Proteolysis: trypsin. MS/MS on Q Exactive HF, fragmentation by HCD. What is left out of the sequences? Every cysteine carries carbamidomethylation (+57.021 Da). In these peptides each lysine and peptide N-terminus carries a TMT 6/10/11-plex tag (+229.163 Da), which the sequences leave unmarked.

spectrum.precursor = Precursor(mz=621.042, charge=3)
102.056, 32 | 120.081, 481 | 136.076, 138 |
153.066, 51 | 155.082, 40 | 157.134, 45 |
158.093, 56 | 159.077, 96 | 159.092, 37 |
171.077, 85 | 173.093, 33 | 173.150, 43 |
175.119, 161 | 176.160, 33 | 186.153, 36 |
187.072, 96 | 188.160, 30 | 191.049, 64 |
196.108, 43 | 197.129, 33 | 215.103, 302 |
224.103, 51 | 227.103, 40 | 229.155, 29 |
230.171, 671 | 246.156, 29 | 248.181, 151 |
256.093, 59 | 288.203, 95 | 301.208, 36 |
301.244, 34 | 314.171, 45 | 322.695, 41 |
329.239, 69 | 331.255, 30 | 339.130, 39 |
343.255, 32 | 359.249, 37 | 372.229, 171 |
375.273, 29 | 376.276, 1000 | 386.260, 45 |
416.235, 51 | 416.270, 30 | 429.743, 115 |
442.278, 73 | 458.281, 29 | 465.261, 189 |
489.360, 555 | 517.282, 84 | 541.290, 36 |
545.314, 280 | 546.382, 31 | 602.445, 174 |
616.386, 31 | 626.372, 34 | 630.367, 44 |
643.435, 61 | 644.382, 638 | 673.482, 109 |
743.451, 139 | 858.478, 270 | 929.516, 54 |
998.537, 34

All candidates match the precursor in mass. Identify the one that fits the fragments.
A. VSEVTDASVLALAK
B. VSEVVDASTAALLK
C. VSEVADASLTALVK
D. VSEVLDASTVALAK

B, which is VSEVVDASTAALLK.

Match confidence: 99%
Peak labels: 376.276 y_1, 489.360 y_2, 602.445 y_3, 673.482 y_4, 329.239 b_1, 416.270 b_2, 545.314 b_3, 644.382 b_4, 743.451 b_5, 858.478 b_6, 929.516 b_7, 359.249 y_1-NH3, 626.372 b_4-H2O, 998.537 b_8-H2O, 301.244 a_1, 616.386 a_4, 155.082 int(TA-H2O), 159.077 int(AS), 173.093 int(TA), 187.072 int(DA), 215.103 int(VD), 314.171 int(VVD), 102.056 E immonium, 230.171 tag ion